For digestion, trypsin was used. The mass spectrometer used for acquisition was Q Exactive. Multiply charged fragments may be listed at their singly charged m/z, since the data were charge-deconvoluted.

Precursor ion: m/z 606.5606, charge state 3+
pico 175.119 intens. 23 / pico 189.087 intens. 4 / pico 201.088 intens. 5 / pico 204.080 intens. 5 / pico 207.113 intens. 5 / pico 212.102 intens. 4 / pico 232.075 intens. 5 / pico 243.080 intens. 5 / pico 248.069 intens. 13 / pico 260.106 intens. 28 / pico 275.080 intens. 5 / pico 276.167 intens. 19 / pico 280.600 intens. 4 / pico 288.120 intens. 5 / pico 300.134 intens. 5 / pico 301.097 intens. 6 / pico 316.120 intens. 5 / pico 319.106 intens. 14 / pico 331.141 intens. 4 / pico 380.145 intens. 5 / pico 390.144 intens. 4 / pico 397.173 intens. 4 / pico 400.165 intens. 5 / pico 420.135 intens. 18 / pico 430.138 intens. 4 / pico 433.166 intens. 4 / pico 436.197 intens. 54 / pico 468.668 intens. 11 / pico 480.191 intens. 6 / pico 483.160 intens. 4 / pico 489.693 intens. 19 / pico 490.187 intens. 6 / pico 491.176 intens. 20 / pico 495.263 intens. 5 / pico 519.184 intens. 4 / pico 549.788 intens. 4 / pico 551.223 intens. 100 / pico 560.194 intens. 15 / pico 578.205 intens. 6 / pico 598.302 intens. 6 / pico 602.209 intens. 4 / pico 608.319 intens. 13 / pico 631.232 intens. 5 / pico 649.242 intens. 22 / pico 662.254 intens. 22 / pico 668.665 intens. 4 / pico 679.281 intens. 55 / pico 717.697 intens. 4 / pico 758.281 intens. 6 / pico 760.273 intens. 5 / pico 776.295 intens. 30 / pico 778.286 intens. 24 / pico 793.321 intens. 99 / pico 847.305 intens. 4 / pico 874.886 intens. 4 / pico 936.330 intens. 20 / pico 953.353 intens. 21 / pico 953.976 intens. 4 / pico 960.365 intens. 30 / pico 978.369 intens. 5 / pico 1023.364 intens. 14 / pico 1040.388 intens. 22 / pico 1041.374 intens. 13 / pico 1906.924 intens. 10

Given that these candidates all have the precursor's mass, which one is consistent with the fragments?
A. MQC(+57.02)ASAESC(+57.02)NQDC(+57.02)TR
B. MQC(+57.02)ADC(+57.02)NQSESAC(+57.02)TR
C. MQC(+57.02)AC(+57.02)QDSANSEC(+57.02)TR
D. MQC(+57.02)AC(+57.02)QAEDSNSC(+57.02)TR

Which one? A, MQC(+57.02)ASAESC(+57.02)NQDC(+57.02)TR.

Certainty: 99%
Peak assignments: 175.119 y(1); 201.088 int(AE); 204.080 int(C(+57.02)A-CO); 232.075 int(C(+57.02)A); 243.080 b(2)-NH3; 248.069 int(SC(+57.02)); 260.106 b(2); 275.080 int(C(+57.02)N); 276.167 y(2); 288.120 int(SAE); 301.097 int(C(+57.02)AS-H2O); 319.106 int(C(+57.02)AS); 331.141 y(5)-H2O++; 390.144 int(C(+57.02)ASA); 420.135 b(3); 436.197 y(3); 468.668 y(7)-NH3++; 491.176 b(4); 551.223 y(4); 560.194 b(5)-H2O; 578.205 b(5); 631.232 b(6)-H2O; 649.242 b(6); 662.254 y(5)-NH3; 679.281 y(5); 760.273 b(7)-H2O; 776.295 y(6)-NH3; 778.286 b(7); 793.321 y(6); 847.305 b(8)-H2O; 936.330 y(7)-NH3; 953.353 y(7); 1023.364 y(8)-NH3; 1040.388 y(8)